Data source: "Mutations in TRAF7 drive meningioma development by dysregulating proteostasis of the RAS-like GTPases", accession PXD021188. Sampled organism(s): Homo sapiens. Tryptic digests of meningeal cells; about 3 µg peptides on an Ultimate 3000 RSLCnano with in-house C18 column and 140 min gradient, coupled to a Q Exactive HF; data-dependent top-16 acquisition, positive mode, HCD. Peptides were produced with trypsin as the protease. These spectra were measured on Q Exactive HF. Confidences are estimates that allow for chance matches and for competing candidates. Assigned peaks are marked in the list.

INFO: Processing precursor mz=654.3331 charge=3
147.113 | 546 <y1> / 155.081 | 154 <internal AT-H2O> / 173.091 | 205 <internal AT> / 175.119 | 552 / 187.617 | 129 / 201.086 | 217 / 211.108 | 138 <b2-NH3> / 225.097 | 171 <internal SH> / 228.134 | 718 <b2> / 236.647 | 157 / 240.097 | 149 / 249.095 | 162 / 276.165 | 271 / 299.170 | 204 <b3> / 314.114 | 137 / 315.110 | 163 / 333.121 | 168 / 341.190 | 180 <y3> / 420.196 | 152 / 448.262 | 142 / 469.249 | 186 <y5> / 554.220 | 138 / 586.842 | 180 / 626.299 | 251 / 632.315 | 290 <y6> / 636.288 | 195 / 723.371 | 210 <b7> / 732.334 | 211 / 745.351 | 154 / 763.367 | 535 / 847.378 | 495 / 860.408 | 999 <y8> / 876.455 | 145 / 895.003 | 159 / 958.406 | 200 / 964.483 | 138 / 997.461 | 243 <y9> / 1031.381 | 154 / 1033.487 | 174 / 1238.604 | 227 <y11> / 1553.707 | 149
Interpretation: INATSHVIQHPMYGAGHK (0.99)
Modifications: none | Bonds covered: 9 of 17 | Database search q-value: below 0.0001 | From protein: Dual E2 ubiquitin-conjugating enzyme/E3 ubiquitin-protein ligase BIRC6 (BIRC6, Q9NR09) | Order not fixed by the main ion series: I1-N2, T4-V7, I8-Q9, P11-M12, G14-A15, G16-H17